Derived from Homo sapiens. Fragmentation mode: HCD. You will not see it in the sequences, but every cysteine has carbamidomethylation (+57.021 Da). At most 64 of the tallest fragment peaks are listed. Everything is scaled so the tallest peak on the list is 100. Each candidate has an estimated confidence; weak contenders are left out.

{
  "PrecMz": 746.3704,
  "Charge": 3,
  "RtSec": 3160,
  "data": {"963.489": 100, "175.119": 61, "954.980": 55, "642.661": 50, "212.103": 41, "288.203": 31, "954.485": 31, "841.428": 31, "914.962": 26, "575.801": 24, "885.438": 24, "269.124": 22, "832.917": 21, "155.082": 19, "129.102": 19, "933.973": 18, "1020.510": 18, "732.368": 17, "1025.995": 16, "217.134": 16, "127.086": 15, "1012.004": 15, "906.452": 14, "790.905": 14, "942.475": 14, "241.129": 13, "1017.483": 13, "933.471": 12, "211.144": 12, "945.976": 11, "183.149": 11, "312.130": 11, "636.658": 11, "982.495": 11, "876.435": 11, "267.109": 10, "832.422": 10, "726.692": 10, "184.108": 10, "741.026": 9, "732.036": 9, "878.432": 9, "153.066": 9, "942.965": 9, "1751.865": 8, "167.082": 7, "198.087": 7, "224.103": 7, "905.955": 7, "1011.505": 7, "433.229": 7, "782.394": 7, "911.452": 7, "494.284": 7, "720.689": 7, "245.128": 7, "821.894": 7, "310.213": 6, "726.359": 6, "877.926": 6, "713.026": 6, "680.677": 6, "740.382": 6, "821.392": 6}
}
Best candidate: (+43.01)-GPNPFTTLTDRELEEYRR, 99%
Mods: carbamylation on the N-terminus; Intensity explained: 56%; Source protein: Alpha-adducin (ADD1, P35611)
Fragment annotation: y1 (175.119), internal PN-CO (184.108), b2 (198.087), internal PN (212.103), internal PF-CO (217.134), internal PF (245.128), b3 (312.130), y6++ (433.229), y3 (494.284), y8++ (575.801), y15+++ (642.661), y16+++ (680.677), y17+++ (713.026), y11++ (740.382), y12-NH3++ (782.394), y12++ (790.905), y13-H2O++ (832.422), y13-NH3++ (832.917), y13++ (841.428), y14-H2O++ (905.955), y14-NH3++ (906.452), y14++ (914.962), y15-NH3++ (954.980), y15++ (963.489), y16-H2O++ (1011.505), y16-NH3++ (1012.004), y16++ (1020.510)